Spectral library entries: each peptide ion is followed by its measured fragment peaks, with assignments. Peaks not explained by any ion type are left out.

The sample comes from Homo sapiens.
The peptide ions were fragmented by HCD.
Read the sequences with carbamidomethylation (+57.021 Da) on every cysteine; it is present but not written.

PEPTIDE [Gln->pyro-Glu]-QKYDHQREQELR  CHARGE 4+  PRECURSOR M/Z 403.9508
136.076  67 immonium Y; 158.093  9 y1-NH3; 175.119  42 y1; 222.124  10 b2-H2O; 223.108  10 b2-NH3; 225.099  9 int. DH-CO
240.134  28 b2; 253.093  8 int. DH; 266.125  53 int. HQ; 288.203  56 y2; 328.145  6 b5²⁺; 365.860  46 y8³⁺
375.203  5 a3; 385.188  8 b3-H2O; 392.177  11 b6²⁺; 399.236  6 y3-H2O; 399.448  14 precursor-H2O⁴⁺; 399.697  37 precursor-NH3⁴⁺
399.945  20 precursor-NH3⁴⁺ 13C; 407.214  5 y6-NH3²⁺; 415.728  24 y6²⁺; 416.156  5 int. YDH; 417.245  19 y3; 458.556  38 y10³⁺
470.752  18 y7-H2O²⁺; 471.244  31 y7-NH3²⁺; 479.757  100 y7²⁺; 518.224  14 b4; 528.278  14 y4-NH3; 534.751  6 b8²⁺
539.775  11 y8-NH3²⁺; 543.254  5 int. REQE; 545.305  10 y4; 548.286  47 y8²⁺; 596.792  5 y9-H2O²⁺; 597.286  9 y9-NH3²⁺
605.799  34 y9²⁺; 627.289  5 a5; 655.285  9 b5; 674.349  12 y5; 687.332  6 y10²⁺
Probability correct: 0.99

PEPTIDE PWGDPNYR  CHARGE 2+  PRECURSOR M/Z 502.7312
136.075  1 immonium Y; 159.091  7 immonium W; 175.118  5 y1; 212.102  4 int. PN; 256.143  22 a2; 284.138  13 b2
321.154  2 y2-NH3; 338.181  2 y2; 359.132  2 int. WGD; 375.166  1 int. PNY; 445.691  1 y7-NH3²⁺; 456.184  5 b4
532.247  5 y4-NH3; 549.275  100 y4; 721.322  17 y6; 907.400  12 y7
Probability correct: 0.99

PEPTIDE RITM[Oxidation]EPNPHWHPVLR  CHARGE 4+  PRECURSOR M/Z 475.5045
110.073  27 immonium H; 112.088  3 immonium R-NH3; 157.110  5 y1-H2O; 169.135  9 int. PV-CO; 175.120  31 y1; 184.109  8 int. PN-CO
197.129  5 int. PV; 207.126  8 int. PH-CO; 212.104  21 int. PN; 235.121  57 int. PH; 242.667  44 y4²⁺; 250.638  8 b4-H2O²⁺
270.194  10 b2; 288.204  11 y2; 296.154  7 int. HW-CO; 324.148  21 int. HW; 343.249  6 a3; 347.865  17 y8³⁺
353.232  24 b3-H2O; 371.241  35 b3; 387.272  26 y3; 404.237  5 y6²⁺; 418.229  9 y10³⁺; 421.204  9 b7-NH3²⁺
454.278  11 b4-CH4SO; 472.768  32 y7²⁺; 484.328  100 y4; 518.279  41 b4; 521.292  47 y8²⁺; 546.770  7 b9²⁺
583.321  22 b5-CH4SO; 619.329  26 a5; 621.388  50 y5; 626.840  21 y10²⁺; 647.319  41 b5; 807.470  67 y6
858.423  18 b7
Probability correct: 0.99

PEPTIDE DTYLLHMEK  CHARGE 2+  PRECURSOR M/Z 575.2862
110.072  8 immonium H; 129.103  8 y1-H2O; 130.087  6 y1-NH3; 136.076  100 immonium Y; 147.114  7 y1; 189.088  26 a2
199.072  6 b2-H2O; 217.083  18 b2; 237.125  5 int. TY-CO; 251.152  10 int. LH; 258.146  5 y2-H2O; 265.118  4 int. TY
269.107  20 int. HM; 276.158  5 y2; 362.136  54 b3-H2O; 364.236  20 int. LLH; 380.142  20 b3; 382.192  9 int. LHM
407.197  36 y3; 467.243  6 y7²⁺; 511.232  8 int. LHME; 544.259  42 y4; 657.341  54 y5; 770.428  45 y6
933.493  28 y7
Probability correct: 0.99